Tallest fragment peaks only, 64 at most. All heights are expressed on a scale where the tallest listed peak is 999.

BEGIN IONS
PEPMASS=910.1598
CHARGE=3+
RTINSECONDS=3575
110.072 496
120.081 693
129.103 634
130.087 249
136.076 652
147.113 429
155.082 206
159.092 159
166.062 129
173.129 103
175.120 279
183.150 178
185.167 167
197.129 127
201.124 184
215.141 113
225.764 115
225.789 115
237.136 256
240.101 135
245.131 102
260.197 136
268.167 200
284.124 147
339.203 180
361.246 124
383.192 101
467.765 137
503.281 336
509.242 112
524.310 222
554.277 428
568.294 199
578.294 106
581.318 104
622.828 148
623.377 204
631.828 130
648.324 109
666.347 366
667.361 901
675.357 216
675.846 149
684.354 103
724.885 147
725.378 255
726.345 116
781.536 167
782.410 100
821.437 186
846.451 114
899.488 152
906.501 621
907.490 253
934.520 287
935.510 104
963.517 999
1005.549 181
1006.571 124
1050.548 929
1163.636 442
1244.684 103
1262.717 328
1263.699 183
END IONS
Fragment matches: 110.072 [imm H] | 129.103 [y1-H2O] | 130.087 [y1-NH3] | 136.076 [imm Y] | 147.113 [y1] | 155.082 [int(PG)] | 173.129 [int(LS-CO)] | 197.129 [int(TL-H2O)] | 201.124 [int(LS)] | 215.141 [int(TL)] | 237.136 [b2] | 260.197 [y2] | 268.167 [int(LPG)] | 284.124 [int(PGE)] | 339.203 [int(PGLA)] | 361.246 [y3] | 383.192 [int(PGEV)] | 467.765 [b9++] | 503.281 [b10++] | 524.310 [y4] | 554.277 [b5] | 623.377 [y5] | 631.828 [b13-H2O++] | 667.361 [b6] | 675.357 [b14-H2O++] | 684.354 [b14++] | 724.885 [b15-H2O++] | 821.437 [b8] | 906.501 [y8] | 934.520 [b9] | 963.517 [y9] | 1005.549 [b10] | 1050.548 [y10] | 1163.636 [y11] | 1244.684 [y12-H2O]
Leading candidate: VHSMVLPGLASSTSVVLSGPGEVYTLK (0.99)
PTMs: none; Formula: C122H202N30O38S; Calculated mass: 2727.4517 Da; Mass error: +2.1 ppm; Share of listed intensity explained: 67%; Bonds covered: 16 of 26; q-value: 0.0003; Measured neutral mass: 2727.458 Da

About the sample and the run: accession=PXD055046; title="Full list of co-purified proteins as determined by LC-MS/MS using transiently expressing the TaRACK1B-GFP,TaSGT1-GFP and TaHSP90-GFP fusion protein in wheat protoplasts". Derived from Triticum aestivum. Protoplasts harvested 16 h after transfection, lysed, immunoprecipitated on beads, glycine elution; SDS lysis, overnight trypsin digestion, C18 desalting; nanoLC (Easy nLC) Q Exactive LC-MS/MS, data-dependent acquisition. Experimental condition: material: protoplasts; genotype: transient expression of TaSGT1-GFP; treatment: bait TaSGT1-GFP; time: 16 h after transfection; extract: immunoprecipitation eluate. Digestion enzyme: trypsin. Acquired with HCD fragmentation.